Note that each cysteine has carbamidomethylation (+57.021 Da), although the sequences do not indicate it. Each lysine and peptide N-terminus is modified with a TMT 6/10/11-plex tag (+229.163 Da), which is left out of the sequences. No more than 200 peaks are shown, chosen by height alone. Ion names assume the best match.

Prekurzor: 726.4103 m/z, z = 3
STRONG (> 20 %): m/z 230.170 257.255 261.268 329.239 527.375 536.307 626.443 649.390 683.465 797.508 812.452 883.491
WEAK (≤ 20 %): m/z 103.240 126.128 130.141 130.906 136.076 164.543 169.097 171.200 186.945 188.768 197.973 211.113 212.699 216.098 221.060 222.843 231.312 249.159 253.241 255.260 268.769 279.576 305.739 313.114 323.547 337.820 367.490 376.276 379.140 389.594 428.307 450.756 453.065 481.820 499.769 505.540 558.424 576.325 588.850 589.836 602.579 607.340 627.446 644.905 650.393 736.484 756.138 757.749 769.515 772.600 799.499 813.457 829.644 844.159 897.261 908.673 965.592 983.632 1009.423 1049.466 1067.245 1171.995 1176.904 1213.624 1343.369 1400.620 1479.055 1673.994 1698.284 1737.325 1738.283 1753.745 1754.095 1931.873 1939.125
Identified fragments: y1 376.276, y2 536.307, y3 649.390, y4 812.452, y5 883.491, b1 329.239, b2 428.307, b3 527.375, b4 626.443, b5 683.465, b6 797.508, b8 965.592, a6 769.515, internal PA 169.097, internal NT 216.098, imm. Y 136.076, tag ion 230.170, tag reporter 126.128, tag reporter 130.141, b4 isotope 627.446, y3 isotope 650.393, y4 isotope 813.457
Top candidate: VVVVGNPANTNAYICK, firm
Elemental formula: C91[13C]8H163N23[15N]2O27S | Calculated monoisotopic mass: 2176.2080 Da | Mass error: +0.5 ppm | Share of listed intensity explained: 53% | Cleavages seen: 12 of 15 | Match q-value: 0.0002 | Measured neutral mass: 2176.209 Da

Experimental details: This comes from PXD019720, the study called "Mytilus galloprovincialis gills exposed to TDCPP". In terms of species, the sample is from Mytilus galloprovincialis. Sample conditions: run type: fraction series; material: gills; mixed conditions: control, solvent control (acetone) and TDCPP 10 µg/L at 7 and 28 days; extract: high pH reversed-phase peptide fraction; fraction: fraction 7. Proteolysis was carried out with trypsin. Spectra were acquired on LTQ Orbitrap Elite.